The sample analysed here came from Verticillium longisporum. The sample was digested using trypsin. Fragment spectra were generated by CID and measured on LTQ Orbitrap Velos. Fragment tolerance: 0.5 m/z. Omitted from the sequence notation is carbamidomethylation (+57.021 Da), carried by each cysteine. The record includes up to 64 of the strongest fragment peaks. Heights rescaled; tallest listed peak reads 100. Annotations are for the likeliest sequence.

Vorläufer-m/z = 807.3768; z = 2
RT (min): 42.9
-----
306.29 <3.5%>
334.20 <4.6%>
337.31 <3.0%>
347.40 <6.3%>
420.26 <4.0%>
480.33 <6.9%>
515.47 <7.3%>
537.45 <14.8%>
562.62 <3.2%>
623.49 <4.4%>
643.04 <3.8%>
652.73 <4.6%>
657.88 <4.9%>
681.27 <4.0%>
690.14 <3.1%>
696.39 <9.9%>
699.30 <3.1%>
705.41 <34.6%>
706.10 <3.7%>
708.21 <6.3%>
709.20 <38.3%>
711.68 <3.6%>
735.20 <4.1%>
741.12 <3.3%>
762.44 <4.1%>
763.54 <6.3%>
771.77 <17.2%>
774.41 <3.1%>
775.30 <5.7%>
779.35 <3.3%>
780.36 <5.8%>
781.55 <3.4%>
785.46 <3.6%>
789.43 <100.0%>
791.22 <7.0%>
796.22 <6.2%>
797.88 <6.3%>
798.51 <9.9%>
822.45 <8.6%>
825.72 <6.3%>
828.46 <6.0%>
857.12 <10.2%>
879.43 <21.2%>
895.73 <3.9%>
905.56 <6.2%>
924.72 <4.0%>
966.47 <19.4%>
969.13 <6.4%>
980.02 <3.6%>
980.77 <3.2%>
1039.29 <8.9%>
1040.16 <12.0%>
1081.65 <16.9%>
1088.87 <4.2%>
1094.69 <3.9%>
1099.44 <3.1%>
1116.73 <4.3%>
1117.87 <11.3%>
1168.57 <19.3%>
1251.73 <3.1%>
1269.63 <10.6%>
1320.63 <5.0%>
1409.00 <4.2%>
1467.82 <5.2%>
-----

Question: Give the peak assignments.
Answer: y3 at 480.33 | y4 at 537.45 | y6 at 709.20 | y7 at 822.45 | y8 at 879.43 | y9 at 966.47 | y10 at 1081.65 | y11 at 1168.57 | y12 at 1269.63 | b10 at 905.56 | b14 at 1320.63 | b15 at 1467.82 | y14-H2O^2+ at 705.41 | b9-H2O at 774.41 | p-H2O^2+ at 798.51

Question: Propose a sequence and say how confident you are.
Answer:
1) VSSATSDSGIGDGWFK (near certain, 99%)